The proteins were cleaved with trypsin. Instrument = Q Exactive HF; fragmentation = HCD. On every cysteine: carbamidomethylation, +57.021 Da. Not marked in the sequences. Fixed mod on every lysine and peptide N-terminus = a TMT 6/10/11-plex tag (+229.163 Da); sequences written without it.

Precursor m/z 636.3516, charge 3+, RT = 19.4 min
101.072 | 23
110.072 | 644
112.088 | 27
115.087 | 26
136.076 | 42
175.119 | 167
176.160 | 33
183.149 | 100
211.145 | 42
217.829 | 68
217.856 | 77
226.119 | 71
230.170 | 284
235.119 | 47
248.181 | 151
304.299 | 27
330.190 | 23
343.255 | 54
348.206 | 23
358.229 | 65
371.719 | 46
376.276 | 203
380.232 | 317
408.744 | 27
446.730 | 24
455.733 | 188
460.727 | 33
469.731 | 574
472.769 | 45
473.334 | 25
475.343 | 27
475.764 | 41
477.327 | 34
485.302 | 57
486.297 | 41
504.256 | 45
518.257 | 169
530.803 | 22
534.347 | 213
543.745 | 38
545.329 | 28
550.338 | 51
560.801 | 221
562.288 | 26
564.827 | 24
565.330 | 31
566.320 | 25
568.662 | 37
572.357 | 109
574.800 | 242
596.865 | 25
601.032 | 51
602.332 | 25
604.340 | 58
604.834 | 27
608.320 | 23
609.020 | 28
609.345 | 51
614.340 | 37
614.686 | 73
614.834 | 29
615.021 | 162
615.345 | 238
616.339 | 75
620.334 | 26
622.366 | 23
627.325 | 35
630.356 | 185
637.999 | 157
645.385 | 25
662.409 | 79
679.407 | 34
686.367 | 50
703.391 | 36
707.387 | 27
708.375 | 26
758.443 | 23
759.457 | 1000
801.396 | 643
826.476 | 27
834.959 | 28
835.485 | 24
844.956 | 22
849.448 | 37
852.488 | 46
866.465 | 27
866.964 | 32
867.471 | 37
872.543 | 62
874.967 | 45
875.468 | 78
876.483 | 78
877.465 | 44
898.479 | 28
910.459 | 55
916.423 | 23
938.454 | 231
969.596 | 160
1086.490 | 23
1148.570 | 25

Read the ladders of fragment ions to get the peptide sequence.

The precursor appears at m/z 636.3516 with charge 3+; its neutral mass is 1906.033 Da.

y ladder, starting at 19.018 for water plus a proton, read from the C-terminus:
y1 376.276: +357.258 = K(+229.16)
y2 477.327: +101.051 = T
y3 534.347: +57.020 = G
y4 662.409: +128.062 = Q
y5 759.457: +97.048 = P
y6 872.543: +113.086 = L/I
y7 969.596: +97.053 = P
Mass difference, last y ion to MH+: 937.44 = a gap, left open

b series, read from the N-terminus, starting from a proton (1.007):
b? 358.229: +357.222 = a gap that may be Q, or A + G, after taking off the terminal +229.16 (this step gives no order)
b? 686.367: +328.138 = a gap, left open
b? 801.396: +115.029 = D
b? 938.454: +137.058 = H

From these steps alone: (357.222 Da)(328.138 Da)DHPLPQGTK. Leu and Ile weigh the same, so both are written L.

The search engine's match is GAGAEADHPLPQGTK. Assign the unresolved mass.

- [TMT6plex]-GA: calculated 357.222, observed 357.222
- GAEA: calculated 328.138, observed 328.138
The whole peptide comes to 1906.031 Da, against 1906.033 measured.

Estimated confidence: confident, 99%
What each peak is:
ion	m/z
Imm-Q	101.072
Imm-H	110.072
PL-CO internal	183.149
PL internal	211.145
PQ internal	226.119
whole tag	230.170
HP internal	235.119
HPL internal	348.206
b2	358.229
y5-NH3^2	371.719
y1	376.276
y5^2	380.232
b8-H2O^2	460.727
b8^2	469.731
y2	477.327
y7^2	485.302
b9^2	518.257
y3	534.347
b10^2	574.800
y4-NH3	645.385
y4	662.409
b6	686.367
y5	759.457
b7	801.396
y6	872.543
a8	910.459
b8	938.454
y7	969.596